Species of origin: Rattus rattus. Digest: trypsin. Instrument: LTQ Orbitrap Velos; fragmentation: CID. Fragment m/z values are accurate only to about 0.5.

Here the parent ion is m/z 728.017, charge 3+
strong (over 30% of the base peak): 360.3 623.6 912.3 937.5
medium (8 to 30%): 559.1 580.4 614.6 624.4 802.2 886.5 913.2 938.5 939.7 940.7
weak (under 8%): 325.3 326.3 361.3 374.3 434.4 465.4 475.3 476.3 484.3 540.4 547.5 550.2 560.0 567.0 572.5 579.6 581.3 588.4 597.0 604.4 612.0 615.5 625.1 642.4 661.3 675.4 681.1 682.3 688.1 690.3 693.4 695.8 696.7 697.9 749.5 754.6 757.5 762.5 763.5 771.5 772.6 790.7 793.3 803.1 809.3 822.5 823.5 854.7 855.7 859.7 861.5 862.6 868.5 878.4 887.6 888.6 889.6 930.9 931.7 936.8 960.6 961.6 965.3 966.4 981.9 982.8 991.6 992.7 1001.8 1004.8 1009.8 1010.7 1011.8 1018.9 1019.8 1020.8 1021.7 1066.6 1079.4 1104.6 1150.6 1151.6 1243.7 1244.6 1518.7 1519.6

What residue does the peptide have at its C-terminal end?
Arginine (R).

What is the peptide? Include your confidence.
(+304.21)-C(+57.02)DLEDERVVSAEDGQR, 0.99

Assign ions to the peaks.
y3 (360.3), y3 13C (361.3), b1 (465.4), y4 (475.3), y4 13C (476.3), y10²⁺ (559.1), b2 (580.4), b2 13C (581.3), y11-H2O²⁺ (614.6), y11²⁺ (623.6), y12²⁺ (681.1), b3 (693.4), y7 (762.5), y7 13C (763.5), y14²⁺ (802.2), b4 (822.5), b4 13C (823.5), b12²⁺ (854.7), y15²⁺ (859.7), y8 (861.5), y8 13C (862.6), b13²⁺ (912.3), b5 (937.5), b5 13C (938.5), y9 (960.6), y9 13C (961.6), b15²⁺ (1004.8), b6 (1066.6)

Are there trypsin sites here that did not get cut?
Yes, 1: after R7.

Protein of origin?
GTP-binding protein Rab-3D (Rab3d, Q63942, Rattus norvegicus), residues 137 to 152.

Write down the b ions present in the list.
b1, b2, b3, b4, b5, b6, b12, b13 and b15.

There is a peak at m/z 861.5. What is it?
Peak m/z 861.5 -> y8: the last 8 residues (VSAEDGQR), charge 1+.